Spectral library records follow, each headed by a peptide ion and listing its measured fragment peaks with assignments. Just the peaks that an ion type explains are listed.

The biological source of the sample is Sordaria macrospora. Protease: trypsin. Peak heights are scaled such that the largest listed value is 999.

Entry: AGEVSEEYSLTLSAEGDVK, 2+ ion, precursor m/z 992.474
258.108 ... 999 b3
919.474 ... 871 y9
705.340 ... 722 y7
1120.585 ... 699 y11 13C
1282.653 ... 641 y12
1119.591 ... 589 y11
1032.553 ... 448 y10
818.427 ... 443 y8
618.310 ... 280 y6
547.268 ... 257 y5
246.181 ... 251 y2
418.230 ... 244 y4
1627.772 ... 218 y15
1411.694 ... 210 y13
357.177 ... 188 b4
329.181 ... 180 a4
286.140 ... 178 int. GEV
346.124 ... 163 int. SEE
229.119 ... 155 int. EV
187.072 ... 144 int. GE
1610.742 ... 109 y15-NH3
217.081 ... 105 int. SE
345.140 ... 103 int. SAEG
147.113 ... 96 y1
1394.677 ... 94 y13-NH3
555.240 ... 88 b6-H2O
183.113 ... 88 int. SL-H2O
573.249 ... 81 b6
934.382 ... 78 b9-H2O
1540.729 ... 50 y14
444.209 ... 47 b5
230.114 ... 42 a3
847.349 ... 40 b8-H2O
201.124 ... 38 int. SL
509.188 ... 37 int. SEEY
426.195 ... 32 b5-H2O
545.256 ... 32 a6
ID confidence: very strong, 99%

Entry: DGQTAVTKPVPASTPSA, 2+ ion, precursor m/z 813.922
274.139 ... 999 y3
630.309 ... 190 y7
572.268 ... 135 b6
455.187 ... 125 b5-H2O
473.202 ... 107 b5
997.530 ... 98 b10
177.087 ... 81 y2
301.114 ... 75 b3
256.130 ... 59 y3-H2O
375.185 ... 59 y4
357.176 ... 53 y4-H2O
673.314 ... 50 b7
554.255 ... 46 b6-H2O
ID confidence: very strong, 99%

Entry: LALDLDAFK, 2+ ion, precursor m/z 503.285
86.097 ... 999 imm. L/I
157.133 ... 520 a2
185.128 ... 359 b2
821.439 ... 327 y7
708.356 ... 218 y6
892.477 ... 174 y8
593.329 ... 160 y5
365.218 ... 112 y3
294.181 ... 101 y2
415.181 ... 76 int. DLDA
480.246 ... 61 y4
229.118 ... 57 int. LD
147.113 ... 53 y1
344.146 ... 49 int. DLD
300.155 ... 49 int. ALD
129.102 ... 37 y1-H2O
201.123 ... 34 int. LD-CO
120.081 ... 34 imm. F
457.228 ... 29 int. LDLD
84.082 ... 20 imm. K-NH3
276.171 ... 10 y2-H2O
ID confidence: very strong, 99%